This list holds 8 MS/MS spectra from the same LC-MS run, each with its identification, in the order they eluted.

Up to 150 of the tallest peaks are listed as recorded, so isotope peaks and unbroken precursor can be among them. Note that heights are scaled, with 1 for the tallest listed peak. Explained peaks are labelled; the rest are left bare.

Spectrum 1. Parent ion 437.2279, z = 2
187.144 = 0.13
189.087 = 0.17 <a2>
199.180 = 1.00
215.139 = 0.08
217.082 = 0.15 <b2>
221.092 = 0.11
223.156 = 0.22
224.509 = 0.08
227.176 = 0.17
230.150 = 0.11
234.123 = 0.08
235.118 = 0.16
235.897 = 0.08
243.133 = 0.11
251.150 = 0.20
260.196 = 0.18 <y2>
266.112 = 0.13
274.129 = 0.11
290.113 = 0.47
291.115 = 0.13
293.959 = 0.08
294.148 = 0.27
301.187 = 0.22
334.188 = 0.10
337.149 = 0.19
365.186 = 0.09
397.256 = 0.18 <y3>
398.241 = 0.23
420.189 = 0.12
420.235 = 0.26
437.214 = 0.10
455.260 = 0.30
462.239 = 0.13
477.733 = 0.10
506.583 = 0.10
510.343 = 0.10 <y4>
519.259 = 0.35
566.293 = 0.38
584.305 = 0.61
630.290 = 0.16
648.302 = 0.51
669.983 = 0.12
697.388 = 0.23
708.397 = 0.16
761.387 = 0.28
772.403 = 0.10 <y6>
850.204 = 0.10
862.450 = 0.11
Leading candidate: TDM(ox)LHIK
Probability: 0.90
Probable co-eluting peptide: ILEGPAM(ox)K, 2+, precursor 437.74. Ions: 227.176 is b2 | 294.148 is y2 | 365.186 is y3 | 462.239 is y4 | 519.259 is y5 | 648.302 is y6 | 761.387 is y7

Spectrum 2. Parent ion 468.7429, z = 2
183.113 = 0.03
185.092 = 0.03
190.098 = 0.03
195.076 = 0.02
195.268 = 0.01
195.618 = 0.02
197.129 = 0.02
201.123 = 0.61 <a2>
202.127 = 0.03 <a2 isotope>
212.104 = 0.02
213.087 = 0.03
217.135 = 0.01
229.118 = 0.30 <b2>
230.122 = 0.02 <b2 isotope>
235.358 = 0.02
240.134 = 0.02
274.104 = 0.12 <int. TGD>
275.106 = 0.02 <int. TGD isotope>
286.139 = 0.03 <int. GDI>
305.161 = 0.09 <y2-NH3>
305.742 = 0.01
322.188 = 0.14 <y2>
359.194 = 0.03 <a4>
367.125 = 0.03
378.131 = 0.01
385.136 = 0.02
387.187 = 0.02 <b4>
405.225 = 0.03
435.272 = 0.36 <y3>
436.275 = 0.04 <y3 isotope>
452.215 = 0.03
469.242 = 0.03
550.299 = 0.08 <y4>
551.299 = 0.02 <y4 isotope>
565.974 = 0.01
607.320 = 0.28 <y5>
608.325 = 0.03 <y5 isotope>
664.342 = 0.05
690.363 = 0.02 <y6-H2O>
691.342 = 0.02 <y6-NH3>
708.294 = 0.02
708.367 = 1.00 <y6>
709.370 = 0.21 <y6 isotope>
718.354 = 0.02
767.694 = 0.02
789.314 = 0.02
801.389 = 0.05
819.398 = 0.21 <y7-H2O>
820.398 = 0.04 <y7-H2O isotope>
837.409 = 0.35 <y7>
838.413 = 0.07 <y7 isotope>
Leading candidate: VETGDIFR
Probability: 0.99

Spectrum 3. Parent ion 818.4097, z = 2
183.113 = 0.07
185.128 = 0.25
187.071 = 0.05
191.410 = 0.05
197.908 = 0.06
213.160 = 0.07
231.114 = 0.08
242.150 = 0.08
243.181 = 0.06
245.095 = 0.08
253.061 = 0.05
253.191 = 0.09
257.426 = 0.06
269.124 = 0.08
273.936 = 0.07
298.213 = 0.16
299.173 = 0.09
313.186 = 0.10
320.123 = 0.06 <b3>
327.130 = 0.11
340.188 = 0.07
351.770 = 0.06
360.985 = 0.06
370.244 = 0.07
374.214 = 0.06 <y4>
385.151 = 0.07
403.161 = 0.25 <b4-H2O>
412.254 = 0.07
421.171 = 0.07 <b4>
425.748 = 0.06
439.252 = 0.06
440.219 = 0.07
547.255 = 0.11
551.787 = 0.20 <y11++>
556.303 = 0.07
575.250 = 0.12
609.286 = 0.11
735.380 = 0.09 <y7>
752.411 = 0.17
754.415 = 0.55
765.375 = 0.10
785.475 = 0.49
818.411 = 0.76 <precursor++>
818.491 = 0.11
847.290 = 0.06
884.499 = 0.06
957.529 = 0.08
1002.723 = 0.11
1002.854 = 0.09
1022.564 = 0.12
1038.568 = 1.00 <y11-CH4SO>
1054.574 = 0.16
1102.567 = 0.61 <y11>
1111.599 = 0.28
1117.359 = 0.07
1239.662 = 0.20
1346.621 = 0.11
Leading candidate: DGFTLPGNVM(ox)TIGAAR
Probability: 0.90
Probable co-eluting peptide: IAIVGAGPGDPELVTVK, 2+, precursor 818.47. Ions: 185.128 is b2 | 298.213 is b3 | 785.475 is y7 | 957.529 is y9 | 1054.574 is y10 | 1111.599 is y11 | 1239.662 is y13

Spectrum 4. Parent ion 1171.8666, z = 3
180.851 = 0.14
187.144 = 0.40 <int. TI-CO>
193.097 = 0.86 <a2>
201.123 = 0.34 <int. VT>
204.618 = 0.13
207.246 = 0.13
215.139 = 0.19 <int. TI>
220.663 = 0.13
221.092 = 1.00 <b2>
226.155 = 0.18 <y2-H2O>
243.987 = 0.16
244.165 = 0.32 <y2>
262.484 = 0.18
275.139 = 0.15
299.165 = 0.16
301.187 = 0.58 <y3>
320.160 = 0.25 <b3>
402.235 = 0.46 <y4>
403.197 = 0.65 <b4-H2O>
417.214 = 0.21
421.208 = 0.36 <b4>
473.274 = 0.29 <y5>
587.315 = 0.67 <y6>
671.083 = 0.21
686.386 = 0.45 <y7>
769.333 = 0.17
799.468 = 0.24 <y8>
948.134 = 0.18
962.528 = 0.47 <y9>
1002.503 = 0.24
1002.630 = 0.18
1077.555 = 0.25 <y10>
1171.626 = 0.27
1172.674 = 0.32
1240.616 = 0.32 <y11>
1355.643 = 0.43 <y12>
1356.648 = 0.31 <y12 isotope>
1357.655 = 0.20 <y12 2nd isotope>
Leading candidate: GYVTIEYTDEEHAGYTETVDYDYLVNATGPK
Probability: 0.90

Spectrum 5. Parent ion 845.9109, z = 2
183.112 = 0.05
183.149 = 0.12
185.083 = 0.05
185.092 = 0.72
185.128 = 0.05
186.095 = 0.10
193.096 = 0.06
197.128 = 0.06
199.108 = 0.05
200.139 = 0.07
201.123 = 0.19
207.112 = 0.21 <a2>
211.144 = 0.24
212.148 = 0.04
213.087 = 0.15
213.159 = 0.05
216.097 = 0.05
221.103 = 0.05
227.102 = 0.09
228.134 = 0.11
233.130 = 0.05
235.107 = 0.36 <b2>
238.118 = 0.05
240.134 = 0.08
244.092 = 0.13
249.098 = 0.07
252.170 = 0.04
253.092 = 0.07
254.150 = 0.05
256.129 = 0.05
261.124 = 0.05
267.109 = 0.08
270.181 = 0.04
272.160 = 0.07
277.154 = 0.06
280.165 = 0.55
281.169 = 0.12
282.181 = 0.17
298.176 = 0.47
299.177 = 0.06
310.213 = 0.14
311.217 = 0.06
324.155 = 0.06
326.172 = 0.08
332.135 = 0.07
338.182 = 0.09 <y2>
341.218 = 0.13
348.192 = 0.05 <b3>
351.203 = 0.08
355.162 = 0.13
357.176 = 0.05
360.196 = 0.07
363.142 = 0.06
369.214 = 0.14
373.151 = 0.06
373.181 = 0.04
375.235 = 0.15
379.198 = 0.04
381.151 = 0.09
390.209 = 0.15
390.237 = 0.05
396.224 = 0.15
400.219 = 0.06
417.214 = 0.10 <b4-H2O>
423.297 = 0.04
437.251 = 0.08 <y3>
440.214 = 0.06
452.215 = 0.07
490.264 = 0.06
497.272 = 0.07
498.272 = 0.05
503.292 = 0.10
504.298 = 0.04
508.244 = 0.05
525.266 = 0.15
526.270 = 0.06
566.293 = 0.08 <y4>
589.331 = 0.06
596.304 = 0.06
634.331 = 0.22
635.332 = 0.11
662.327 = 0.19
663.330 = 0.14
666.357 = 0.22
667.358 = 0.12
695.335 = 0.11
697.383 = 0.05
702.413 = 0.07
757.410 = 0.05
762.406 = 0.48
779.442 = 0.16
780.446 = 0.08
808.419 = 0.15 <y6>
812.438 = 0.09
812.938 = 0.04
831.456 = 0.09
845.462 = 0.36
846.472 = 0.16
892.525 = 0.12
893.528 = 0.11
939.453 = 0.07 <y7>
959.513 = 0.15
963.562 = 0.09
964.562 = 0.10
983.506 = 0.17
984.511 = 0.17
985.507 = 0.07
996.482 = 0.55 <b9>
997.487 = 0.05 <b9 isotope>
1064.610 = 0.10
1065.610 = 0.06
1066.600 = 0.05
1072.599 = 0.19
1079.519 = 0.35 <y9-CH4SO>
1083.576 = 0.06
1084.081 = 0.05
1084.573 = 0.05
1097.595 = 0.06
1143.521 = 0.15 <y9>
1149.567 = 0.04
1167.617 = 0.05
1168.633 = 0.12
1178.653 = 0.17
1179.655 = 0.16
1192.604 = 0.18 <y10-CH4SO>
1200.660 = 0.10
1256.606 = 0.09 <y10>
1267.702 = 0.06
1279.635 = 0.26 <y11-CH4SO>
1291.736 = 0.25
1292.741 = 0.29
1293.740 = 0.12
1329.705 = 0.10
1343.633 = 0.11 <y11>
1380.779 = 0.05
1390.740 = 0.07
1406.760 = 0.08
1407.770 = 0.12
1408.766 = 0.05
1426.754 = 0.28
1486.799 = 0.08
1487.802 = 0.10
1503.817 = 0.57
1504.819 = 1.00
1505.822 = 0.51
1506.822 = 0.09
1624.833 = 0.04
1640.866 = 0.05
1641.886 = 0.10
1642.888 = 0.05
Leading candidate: YALSLM(ox)GMIEEVYR
Probability: 0.90

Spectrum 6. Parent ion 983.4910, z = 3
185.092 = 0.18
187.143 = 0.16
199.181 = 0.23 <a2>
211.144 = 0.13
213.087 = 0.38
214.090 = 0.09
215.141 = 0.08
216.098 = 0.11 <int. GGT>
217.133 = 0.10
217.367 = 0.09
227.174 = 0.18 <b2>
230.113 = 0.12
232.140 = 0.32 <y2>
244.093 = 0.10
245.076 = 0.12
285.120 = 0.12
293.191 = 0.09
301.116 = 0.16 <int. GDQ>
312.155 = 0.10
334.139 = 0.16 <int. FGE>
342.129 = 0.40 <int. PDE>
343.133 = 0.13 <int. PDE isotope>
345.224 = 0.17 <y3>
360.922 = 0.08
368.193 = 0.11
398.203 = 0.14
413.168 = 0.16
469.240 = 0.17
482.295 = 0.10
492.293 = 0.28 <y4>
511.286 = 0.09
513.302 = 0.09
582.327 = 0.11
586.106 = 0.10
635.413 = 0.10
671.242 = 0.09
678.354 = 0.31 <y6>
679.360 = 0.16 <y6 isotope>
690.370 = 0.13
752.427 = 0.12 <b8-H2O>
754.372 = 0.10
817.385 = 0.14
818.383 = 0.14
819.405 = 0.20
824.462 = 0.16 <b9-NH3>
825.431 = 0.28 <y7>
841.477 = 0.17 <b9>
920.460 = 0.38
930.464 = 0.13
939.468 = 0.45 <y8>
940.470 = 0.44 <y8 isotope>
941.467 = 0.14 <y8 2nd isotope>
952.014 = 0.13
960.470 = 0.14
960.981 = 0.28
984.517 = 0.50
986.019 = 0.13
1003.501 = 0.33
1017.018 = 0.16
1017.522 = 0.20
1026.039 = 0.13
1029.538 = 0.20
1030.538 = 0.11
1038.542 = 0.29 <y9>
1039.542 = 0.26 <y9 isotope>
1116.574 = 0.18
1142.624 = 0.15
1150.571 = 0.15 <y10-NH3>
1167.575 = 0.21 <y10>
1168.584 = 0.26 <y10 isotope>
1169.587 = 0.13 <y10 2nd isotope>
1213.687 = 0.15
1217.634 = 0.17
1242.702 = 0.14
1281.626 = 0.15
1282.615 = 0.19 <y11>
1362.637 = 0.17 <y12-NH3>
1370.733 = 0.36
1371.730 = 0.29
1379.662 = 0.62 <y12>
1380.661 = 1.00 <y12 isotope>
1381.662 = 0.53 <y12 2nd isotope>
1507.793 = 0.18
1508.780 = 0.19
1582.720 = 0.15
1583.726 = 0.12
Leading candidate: LLQSGGTLAILGDQSDPDEVNFGEFLGR
Probability: 0.90

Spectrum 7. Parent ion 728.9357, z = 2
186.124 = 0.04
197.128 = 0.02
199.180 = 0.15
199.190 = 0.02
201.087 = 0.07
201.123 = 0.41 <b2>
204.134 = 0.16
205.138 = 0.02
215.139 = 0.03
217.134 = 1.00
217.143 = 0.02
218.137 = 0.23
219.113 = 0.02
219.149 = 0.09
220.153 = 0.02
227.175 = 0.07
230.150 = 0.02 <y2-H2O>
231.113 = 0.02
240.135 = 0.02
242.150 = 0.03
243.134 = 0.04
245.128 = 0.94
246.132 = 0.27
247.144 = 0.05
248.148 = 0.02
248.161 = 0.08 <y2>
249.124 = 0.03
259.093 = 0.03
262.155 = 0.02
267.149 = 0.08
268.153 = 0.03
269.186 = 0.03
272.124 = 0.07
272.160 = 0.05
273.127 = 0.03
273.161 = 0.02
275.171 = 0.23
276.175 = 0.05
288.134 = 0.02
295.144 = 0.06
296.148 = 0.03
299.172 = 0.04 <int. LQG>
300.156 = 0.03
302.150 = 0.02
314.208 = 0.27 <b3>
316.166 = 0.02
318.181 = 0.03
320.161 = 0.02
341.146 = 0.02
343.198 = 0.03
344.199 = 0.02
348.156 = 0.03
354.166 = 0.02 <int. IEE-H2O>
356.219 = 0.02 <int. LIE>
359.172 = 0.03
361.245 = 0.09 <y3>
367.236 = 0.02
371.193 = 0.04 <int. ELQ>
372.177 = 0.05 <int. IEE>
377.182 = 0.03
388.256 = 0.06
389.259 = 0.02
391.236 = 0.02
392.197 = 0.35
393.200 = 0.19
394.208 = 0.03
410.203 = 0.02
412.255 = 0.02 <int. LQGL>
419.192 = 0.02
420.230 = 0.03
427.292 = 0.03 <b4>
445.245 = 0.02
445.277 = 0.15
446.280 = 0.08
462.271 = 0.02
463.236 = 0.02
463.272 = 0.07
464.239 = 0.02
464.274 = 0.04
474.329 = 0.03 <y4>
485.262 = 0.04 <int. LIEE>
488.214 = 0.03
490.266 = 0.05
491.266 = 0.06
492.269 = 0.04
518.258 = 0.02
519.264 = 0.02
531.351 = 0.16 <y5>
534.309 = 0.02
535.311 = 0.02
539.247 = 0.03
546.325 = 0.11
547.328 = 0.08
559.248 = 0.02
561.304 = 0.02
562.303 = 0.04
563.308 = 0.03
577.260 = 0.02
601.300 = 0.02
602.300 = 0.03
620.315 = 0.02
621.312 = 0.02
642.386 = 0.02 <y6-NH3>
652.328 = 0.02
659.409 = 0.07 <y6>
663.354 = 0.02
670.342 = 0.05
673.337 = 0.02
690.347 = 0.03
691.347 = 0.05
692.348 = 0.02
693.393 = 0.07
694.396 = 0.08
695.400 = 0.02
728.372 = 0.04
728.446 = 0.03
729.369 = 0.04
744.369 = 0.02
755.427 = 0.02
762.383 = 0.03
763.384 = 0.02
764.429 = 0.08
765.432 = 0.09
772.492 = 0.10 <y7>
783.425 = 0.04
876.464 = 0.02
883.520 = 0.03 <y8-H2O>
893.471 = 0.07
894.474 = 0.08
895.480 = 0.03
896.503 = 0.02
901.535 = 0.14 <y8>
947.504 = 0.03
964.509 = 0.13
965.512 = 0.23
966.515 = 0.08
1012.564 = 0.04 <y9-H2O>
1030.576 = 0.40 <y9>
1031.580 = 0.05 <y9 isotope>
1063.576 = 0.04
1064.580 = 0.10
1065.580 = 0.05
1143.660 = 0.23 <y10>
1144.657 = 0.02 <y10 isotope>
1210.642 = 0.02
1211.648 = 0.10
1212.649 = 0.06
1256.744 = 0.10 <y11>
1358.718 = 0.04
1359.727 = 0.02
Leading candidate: SILIEELQGLLTK
Probability: 0.99

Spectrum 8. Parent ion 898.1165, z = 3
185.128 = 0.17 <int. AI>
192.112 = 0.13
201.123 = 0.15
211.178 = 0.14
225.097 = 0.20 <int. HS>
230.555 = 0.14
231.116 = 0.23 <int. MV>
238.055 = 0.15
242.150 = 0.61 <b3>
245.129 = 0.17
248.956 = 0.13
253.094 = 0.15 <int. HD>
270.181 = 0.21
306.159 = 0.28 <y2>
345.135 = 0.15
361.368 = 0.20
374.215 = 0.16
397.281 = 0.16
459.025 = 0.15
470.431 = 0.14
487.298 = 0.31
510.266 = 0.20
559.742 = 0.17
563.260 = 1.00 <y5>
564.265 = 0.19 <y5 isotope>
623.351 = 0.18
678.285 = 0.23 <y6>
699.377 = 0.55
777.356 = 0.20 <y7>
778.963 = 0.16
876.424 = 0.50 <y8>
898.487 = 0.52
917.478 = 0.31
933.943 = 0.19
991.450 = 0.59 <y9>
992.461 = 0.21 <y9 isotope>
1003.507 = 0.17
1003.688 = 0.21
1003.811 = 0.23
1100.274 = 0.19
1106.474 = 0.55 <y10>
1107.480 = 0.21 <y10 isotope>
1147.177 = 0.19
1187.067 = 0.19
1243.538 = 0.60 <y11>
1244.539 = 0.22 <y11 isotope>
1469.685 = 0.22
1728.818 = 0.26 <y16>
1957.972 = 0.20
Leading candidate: GAIMVELLHSATLIHDDVVDGAEMR
Probability: 0.90

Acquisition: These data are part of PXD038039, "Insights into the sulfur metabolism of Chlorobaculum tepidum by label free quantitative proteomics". The sample material stems from Chlorobaculum tepidum TLS. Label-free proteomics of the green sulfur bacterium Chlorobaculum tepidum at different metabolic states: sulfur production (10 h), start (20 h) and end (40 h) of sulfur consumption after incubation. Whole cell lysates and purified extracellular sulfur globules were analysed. Digestion of the proteins employed trypsin. Fragmented using HCD.